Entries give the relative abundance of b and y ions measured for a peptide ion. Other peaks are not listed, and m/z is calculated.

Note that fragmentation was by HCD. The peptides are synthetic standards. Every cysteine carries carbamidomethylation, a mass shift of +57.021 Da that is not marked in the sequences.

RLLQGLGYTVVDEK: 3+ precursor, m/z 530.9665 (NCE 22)
147.113 [6] y(1)
256.171 [6] b(4)(2+)
276.155 [11] y(2)
284.682 [11] b(5)(2+)
295.163 [3] y(5)(2+)
341.224 [11] b(6)(2+)
345.687 [10] y(6)(2+)
369.735 [12] b(7)(2+)
383.277 [4] b(3)
391.182 [9] y(3)
427.219 [11] y(7)(2+)
451.266 [8] b(8)(2+)
455.729 [5] y(8)(2+)
490.251 [29] y(4)
501.790 [13] b(9)(2+)
511.335 [7] b(4)
512.271 [13] y(9)(2+)
551.324 [4] b(10)(2+)
568.357 [73] b(5)
589.319 [31] y(5)
658.372 [100] b(12)(2+)
681.441 [29] b(6)
690.367 [60] y(6)
722.893 [2] b(13)(2+)
738.462 [41] b(7)
853.430 [13] y(7)
901.525 [11] b(8)
910.452 [51] y(8)
1002.573 [3] b(9)
1080.557 [3] y(10)

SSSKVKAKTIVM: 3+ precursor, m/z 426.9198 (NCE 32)
150.058 [100] y(1)
175.071 [18] b(2)
249.127 [15] y(2)
390.198 [4] b(4)
408.751 [9] b(8)(2+)
459.274 [16] b(9)(2+)
489.267 [12] b(5)
515.816 [32] b(10)(2+)
552.844 [7] y(10)(2+)
565.351 [21] b(11)(2+)
591.353 [2] y(5)
596.360 [7] y(11)(2+)
617.362 [3] b(6)
662.391 [3] y(6)
688.399 [6] b(7)
790.486 [4] y(7)
816.494 [7] b(8)
917.541 [4] b(9)
1030.625 [2] b(10)

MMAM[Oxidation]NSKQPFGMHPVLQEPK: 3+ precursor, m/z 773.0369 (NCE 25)
147.113 [13] y(1)
187.108 [7] y(3)(2+)
244.166 [82] y(2)
263.088 [21] b(2)
334.125 [18] b(3)
405.740 [8] y(7)(2+)
474.269 [24] y(8)(2+)
501.267 [7] y(4)
685.790 [11] b(12)(2+)
690.361 [29] y(12)(2+)
754.319 [44] b(13)(2+)
754.390 [19] y(13)(2+)
810.472 [100] y(7)
861.953 [16] y(15)(2+)
918.975 [12] y(16)(2+)
938.389 [8] b(8)
947.531 [10] y(8)
972.951 [9] b(17)(2+)
1028.011 [32] y(18)(2+)
1037.473 [62] b(18)(2+)
1370.572 [13] b(12)

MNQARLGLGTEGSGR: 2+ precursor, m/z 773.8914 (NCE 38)
175.119 [51] y(1)
232.140 [16] y(2)
246.091 [41] b(2)
319.172 [7] y(3)
374.149 [29] b(3)
376.194 [77] y(4)
445.186 [14] b(4)
505.237 [12] y(5)
551.802 [11] y(11)(2+)
587.320 [7] y(12)(2+)
601.287 [38] b(5)
606.284 [14] y(6)
651.350 [10] y(13)(2+)
663.306 [48] y(7)
771.393 [7] b(7)
776.390 [22] y(8)
833.411 [100] y(9)
884.477 [17] b(8)
941.499 [9] b(9)
946.495 [68] y(10)
1042.546 [10] b(10)
1171.589 [22] b(11)
1228.610 [10] b(12)
1372.664 [10] b(14)